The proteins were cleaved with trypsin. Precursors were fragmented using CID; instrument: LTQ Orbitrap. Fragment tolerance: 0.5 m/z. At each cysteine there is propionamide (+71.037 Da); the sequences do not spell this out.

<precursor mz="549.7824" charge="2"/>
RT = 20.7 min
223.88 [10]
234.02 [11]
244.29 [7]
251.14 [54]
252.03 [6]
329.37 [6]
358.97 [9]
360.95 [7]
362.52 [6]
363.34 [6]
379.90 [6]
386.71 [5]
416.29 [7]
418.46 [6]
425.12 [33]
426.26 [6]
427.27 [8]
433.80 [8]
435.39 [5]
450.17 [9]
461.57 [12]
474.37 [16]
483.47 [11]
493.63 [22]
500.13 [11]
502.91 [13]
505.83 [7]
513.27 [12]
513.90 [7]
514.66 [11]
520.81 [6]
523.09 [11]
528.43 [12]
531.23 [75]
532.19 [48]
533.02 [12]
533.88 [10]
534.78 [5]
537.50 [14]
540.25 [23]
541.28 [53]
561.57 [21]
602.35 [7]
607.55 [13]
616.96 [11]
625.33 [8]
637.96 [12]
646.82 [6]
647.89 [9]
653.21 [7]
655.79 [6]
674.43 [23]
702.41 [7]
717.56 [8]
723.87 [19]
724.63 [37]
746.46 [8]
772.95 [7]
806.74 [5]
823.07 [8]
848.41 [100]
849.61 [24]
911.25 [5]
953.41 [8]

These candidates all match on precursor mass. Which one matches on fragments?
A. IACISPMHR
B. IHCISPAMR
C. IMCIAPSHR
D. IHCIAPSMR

B, sequence IHCISPAMR.

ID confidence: 0.99
Annotation: 848.41 -> y7 | 251.14 -> b2 | 425.12 -> b3 | 674.43 -> y6 | 474.37 -> y4 | 625.33 -> b5 | 426.26 -> b3 13C